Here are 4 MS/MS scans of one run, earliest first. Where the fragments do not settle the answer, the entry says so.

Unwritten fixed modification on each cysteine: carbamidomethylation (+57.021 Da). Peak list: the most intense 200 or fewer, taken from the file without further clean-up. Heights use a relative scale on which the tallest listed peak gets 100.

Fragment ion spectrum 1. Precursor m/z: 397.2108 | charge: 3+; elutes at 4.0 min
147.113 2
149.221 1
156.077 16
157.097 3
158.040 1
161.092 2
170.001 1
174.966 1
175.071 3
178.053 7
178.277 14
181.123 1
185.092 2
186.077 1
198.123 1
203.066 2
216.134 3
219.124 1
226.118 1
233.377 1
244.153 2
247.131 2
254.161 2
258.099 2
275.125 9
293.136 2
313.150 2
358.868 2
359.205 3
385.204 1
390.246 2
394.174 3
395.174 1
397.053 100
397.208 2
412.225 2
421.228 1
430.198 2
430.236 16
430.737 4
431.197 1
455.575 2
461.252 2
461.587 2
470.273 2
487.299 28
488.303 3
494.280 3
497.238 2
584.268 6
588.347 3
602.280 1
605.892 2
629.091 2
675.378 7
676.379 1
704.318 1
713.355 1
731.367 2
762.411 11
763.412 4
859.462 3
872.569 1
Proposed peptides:
  DSKPSSTPRSK, 99%
Bond coverage: 9 of 10
Fragment matches: 147.11: y1 | 157.10: int. PS-CO | 175.07: a2 | 185.09: int. PS | 203.07: b2 | 216.13: y2-H2O | 244.15: y4++ | 254.16: int. PR | 313.15: b3-H2O | 358.87: y10+++ | 390.25: y3 | 397.21: prec+++ | 421.23: y8-H2O++ | 430.24: y8++ | 430.74: y8++ M+1 | 470.27: y4-NH3 | 487.30: y4 | 488.30: y4 M+1 | 494.28: y9++ | 497.24: b5-H2O | 584.27: b6-H2O | 588.35: y5 | 602.28: b6 | 675.38: y6 | 676.38: y6 M+1 | 762.41: y7 | 763.41: y7 M+1 | 859.46: y8

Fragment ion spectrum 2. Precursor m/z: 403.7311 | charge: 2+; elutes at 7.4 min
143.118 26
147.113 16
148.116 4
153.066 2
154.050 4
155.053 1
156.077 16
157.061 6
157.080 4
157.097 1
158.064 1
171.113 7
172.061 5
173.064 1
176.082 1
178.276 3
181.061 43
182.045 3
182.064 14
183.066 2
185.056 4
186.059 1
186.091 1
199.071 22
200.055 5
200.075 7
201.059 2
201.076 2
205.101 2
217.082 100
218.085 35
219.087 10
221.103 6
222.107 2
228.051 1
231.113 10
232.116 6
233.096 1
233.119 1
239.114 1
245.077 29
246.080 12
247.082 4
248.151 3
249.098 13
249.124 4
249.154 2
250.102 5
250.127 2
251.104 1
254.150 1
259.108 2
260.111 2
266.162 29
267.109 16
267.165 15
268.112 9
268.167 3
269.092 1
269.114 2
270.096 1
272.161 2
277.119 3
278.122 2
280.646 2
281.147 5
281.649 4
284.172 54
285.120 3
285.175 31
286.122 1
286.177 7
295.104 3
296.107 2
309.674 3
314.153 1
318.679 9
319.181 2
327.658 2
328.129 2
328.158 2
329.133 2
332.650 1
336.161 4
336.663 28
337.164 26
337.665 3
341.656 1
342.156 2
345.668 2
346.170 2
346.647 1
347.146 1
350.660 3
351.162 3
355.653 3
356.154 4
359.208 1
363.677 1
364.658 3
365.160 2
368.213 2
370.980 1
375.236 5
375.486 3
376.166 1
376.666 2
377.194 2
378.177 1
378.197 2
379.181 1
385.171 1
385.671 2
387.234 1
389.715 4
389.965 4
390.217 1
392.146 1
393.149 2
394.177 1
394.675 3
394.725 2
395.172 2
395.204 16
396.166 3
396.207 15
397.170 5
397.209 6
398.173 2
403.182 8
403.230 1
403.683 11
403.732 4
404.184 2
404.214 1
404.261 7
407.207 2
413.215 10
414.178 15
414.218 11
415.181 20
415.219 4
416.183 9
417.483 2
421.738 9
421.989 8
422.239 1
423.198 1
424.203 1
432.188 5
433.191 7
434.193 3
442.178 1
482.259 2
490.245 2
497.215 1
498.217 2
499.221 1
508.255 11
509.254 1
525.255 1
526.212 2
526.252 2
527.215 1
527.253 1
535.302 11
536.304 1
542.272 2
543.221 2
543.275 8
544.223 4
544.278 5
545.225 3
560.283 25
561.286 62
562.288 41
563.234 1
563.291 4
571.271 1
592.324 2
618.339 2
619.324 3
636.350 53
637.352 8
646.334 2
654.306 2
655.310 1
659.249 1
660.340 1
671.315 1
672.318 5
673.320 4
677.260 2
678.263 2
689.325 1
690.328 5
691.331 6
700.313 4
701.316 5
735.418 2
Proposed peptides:
  AVTMTRK, 70%
Fragment matches: 143.12: a2 | 147.11: y1 | 148.12: y1 M+1 | 171.11: b2 | 254.15: b3-H2O | 272.16: b3 | 309.67: y5-H2O++ | 318.68: y5++ | 319.18: y5++ M+1 | 359.21: y6-H2O++ | 368.21: y6++ | 387.23: y3-NH3 | 394.73: prec-H2O++ | 403.73: prec++ | 535.30: y4 | 536.30: y4 M+1 | 618.34: y5-H2O | 619.32: y5-NH3 | 636.35: y5 | 637.35: y5 M+1 | 735.42: y6

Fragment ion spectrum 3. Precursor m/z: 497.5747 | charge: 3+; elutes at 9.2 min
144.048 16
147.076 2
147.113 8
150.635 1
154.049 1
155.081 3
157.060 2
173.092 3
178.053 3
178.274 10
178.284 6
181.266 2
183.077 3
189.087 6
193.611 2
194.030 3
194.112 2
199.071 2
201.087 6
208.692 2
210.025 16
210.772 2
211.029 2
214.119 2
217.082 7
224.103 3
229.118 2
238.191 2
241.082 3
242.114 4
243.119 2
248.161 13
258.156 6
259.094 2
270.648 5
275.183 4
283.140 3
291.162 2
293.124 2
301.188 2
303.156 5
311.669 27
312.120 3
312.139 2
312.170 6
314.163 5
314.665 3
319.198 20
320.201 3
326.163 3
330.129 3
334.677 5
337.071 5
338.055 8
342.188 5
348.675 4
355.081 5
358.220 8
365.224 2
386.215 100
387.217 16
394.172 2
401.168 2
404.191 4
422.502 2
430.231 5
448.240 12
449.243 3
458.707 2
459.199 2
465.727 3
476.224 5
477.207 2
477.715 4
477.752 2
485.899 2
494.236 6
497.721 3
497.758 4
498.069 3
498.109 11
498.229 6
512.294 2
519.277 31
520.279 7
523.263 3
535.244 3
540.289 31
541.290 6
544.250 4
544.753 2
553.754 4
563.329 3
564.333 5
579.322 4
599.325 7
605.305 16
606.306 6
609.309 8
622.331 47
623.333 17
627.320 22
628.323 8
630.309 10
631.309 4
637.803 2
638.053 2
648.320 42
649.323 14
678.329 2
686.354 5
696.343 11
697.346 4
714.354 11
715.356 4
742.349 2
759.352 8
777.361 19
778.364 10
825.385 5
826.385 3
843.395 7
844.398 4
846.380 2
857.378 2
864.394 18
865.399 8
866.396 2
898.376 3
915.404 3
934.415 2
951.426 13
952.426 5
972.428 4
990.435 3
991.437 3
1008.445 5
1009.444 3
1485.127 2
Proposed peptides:
  RTQPGSSEEAEATK, 99%
Bond coverage: 12 of 13
Fragment matches: 147.11: y1 | 155.08: int. PG | 173.09: int. AT | 183.08: int. EA-H2O | 189.09: int. SE-CO | 193.61: b3++ | 199.07: int. SE-H2O | 201.09: int. EA | 217.08: int. SE | 224.10: int. PGS-H2O | 241.08: int. EE-H2O | 242.11: int. PGS | 248.16: y2 | 258.16: b2 | 259.09: int. EE | 270.65: b5++ | 283.14: int. QPG | 301.19: y3-H2O | 312.12: int. EEA-H2O | 314.16: b6++ | 314.67: b6++ M+1 | 319.20: y3 | 320.20: y3 M+1 | 330.13: int. EEA | 348.68: b7-H2O++ | 358.22: a3 | 386.22: b3 | 387.22: b3 M+1 | 401.17: int. EAEA | 430.23: y4-H2O | 448.24: y4 | 449.24: y4 M+1 | 477.72: b9-H2O++ | 512.29: a5 | 519.28: y5 | 520.28: y5 M+1 | 523.26: b5-NH3 | 540.29: b5 | 541.29: b5 M+1 | 544.25: y11-H2O++ | 544.75: y11-H2O++ M+1 | 599.33: a6 | 609.31: b6-H2O | 627.32: b6 | 628.32: b6 M+1 | 630.31: y6-H2O | 631.31: y6-H2O M+1 | 648.32: y6 | 649.32: y6 M+1 | 686.35: a7 | 696.34: b7-H2O | 697.35: b7-H2O M+1 | 714.35: b7 | 715.36: b7 M+1 | 759.35: y7-H2O | 777.36: y7 | 778.36: y7 M+1 | 825.39: b8-H2O | 826.39: b8-H2O M+1 | 843.40: b8 | 844.40: b8 M+1 | 846.38: y8-H2O | 864.39: y8 | 865.40: y8 M+1 | 866.40: y8 M+2 | 951.43: y9 | 952.43: y9 M+1 | 990.44: y10-H2O | 1008.45: y10 | 1009.44: y10 M+1

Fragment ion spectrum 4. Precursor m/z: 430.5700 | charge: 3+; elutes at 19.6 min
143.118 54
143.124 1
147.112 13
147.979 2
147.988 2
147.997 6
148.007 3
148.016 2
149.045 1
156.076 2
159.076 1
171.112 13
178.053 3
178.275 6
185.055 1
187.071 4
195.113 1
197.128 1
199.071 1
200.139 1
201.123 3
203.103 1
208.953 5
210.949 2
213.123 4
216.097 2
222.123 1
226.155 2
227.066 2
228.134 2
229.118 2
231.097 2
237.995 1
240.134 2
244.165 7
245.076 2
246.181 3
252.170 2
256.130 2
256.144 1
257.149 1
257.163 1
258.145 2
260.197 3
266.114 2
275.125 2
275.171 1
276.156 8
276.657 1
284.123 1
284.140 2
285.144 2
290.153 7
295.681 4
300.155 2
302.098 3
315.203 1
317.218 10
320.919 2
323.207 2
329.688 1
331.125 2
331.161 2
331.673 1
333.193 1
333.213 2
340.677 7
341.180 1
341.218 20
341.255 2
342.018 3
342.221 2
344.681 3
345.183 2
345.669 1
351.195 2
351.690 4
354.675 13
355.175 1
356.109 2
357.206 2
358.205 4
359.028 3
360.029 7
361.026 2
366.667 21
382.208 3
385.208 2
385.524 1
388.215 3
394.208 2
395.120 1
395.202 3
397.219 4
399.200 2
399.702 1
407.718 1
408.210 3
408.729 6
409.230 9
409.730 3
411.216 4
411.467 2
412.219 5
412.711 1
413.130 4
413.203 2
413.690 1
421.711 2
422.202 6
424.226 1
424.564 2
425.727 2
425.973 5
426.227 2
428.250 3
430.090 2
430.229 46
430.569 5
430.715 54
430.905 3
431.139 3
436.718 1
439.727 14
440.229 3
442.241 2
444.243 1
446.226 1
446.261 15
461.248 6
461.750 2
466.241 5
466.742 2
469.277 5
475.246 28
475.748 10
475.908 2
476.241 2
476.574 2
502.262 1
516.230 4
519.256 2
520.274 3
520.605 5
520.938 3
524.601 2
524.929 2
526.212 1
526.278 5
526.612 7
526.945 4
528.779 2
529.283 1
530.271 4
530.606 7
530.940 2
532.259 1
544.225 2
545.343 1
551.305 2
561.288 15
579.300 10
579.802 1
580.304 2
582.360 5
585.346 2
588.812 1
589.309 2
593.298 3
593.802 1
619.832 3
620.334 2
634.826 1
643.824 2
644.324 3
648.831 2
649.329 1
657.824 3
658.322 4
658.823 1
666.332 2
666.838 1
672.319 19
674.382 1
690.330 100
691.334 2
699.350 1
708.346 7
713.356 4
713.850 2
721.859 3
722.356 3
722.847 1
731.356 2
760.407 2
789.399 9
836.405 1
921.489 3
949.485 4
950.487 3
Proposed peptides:
  LGRDHELGAPPK, 99%
Bond coverage: 10 of 11
Fragment matches: 143.12: a2 | 147.11: y1 | 171.11: b2 | 195.11: int. PP | 226.16: y2-H2O | 244.17: y2 | 290.15: b5++ | 300.16: int. ELG | 323.21: y3-H2O | 341.22: y3 | 342.22: y3 M+1 | 345.67: b6-H2O++ | 354.68: b6++ | 355.18: b6++ M+1 | 411.22: b7++ | 424.23: b4-H2O | 424.56: prec-H2O+++ | 430.57: prec+++ | 430.91: prec+++ M+1 | 439.73: b8++ | 440.23: b8++ M+1 | 442.24: b4 | 466.24: b9-H2O++ | 466.74: b9-H2O++ M+1 | 469.28: y5 | 475.25: b9++ | 475.75: b9++ M+1 | 551.31: a5 | 561.29: b5-H2O | 579.30: b5 | 580.30: b5 M+1 | 582.36: y6 | 588.81: y11++ | 589.31: y11++ M+1 | 690.33: b6-H2O | 691.33: b6-H2O M+1 | 708.35: b6 | 921.49: a9 | 949.49: b9 | 950.49: b9 M+1

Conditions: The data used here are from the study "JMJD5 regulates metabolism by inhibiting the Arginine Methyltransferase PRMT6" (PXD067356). Species listed for the study: Homo sapiens and Mus musculus. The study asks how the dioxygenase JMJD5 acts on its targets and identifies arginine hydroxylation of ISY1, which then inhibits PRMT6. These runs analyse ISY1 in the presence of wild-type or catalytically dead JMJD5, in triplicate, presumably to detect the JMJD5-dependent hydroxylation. PAC digest on HILIC beads (KingFisher) with trypsin; nanoLC on 25 cm Aurora C18 column, 70 min gradient; Orbitrap Fusion Lumos, DIA mode (45 windows). Sample details: genotype: JMJD5 catalytically dead mutant. The digest was prepared with trypsin. Setup: Orbitrap Fusion Lumos, HCD.